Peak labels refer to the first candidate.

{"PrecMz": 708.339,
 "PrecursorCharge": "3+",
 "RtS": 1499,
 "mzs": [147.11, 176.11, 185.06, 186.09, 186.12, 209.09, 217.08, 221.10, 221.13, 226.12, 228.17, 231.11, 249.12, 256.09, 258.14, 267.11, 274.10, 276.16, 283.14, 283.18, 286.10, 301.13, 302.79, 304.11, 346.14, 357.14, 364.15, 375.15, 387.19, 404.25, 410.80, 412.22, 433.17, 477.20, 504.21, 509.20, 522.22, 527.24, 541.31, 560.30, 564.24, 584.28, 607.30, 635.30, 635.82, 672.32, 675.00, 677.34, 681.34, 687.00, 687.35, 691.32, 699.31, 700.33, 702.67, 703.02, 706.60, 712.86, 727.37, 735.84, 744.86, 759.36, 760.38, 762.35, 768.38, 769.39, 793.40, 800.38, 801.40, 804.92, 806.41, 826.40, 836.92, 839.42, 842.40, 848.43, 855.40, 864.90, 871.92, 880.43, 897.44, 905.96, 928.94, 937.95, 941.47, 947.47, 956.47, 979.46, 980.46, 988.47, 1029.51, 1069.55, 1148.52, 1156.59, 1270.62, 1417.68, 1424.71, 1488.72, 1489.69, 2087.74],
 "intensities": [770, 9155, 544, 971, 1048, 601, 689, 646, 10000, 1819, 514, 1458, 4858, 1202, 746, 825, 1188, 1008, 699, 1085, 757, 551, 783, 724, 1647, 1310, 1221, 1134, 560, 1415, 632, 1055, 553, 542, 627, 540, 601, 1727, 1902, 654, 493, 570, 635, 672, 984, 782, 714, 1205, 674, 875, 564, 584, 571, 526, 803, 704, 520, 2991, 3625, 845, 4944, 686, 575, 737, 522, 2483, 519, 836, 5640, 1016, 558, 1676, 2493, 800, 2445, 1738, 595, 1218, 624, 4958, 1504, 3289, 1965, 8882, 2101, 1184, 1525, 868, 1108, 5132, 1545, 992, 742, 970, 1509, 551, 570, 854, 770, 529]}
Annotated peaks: 221.13 is a2, 937.95 is y17^2, 801.40 is y14^2, 988.47 is y18^2, 880.43 is y16^2, 744.86 is y13^2, 249.12 is b2, 727.37 is y6, 905.96 is y17-CH4SO^2, 712.86 is y13-CH4SO^2, 836.92 is y15^2, 842.40 is y7, 941.47 is y8, 928.94 is y17-H2O^2, 541.31 is y4, 346.14 is b3-H2O, 1270.62 is y11, 231.11 is b2-H2O, 404.25 is y3, 364.15 is b3, 256.09 is internal-DSA-H2O, 274.10 is internal-DSA, 375.15 is internal-TDSA, 804.92 is y15-CH4SO^2, 276.16 is y2, 1069.55 is y9, 635.82 is y11^2, 1156.59 is y10, 979.46 is y18-H2O^2, 1488.72 is y13, 735.84 is y13-H2O^2, 702.67 is prec-NH3^3, 147.11 is y1, 286.10 is internal-TDS-H2O, 258.14 is y2-H2O, 304.11 is internal-TDS, 217.08 is internal-TD, 635.30 is b6, 504.21 is b5-H2O, 871.92 is y16-NH3^2, 522.22 is b5, 1424.71 is y13-CH4SO, 387.19 is internal-DSAI, 433.17 is b4-H2O, 1417.68 is y12, 700.33 is y12-H2O^2, 228.17 is internal-KV
What it could be:
1) FTDSAIAM(+15.99)NSKVN(+0.98)GEHKEK [almost certain, 99%]
Intensity explained: 63%; Backbone bonds with an ion: 17 of 18; From protein: Ataxin-2-like protein (Atxn2l, Q7TQH0); Observed mass: 2121.995 Da

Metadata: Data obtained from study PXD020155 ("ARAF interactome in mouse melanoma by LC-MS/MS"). Sample from Mus musculus. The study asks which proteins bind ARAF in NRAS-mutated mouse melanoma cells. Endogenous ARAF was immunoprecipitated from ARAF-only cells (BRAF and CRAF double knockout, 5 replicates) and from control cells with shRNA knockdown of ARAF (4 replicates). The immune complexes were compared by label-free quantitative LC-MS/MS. The sample: strain: NRAS-mutated mouse melanoma cells; material: cultured melanoma cells; medium: HAM F-12 with 10% fetal bovine serum; extract: anti-ARAF immunoprecipitation, on-bead tryptic digest. Enzyme: trypsin. Spectra from Q Exactive HF-X, fragmentation method HCD.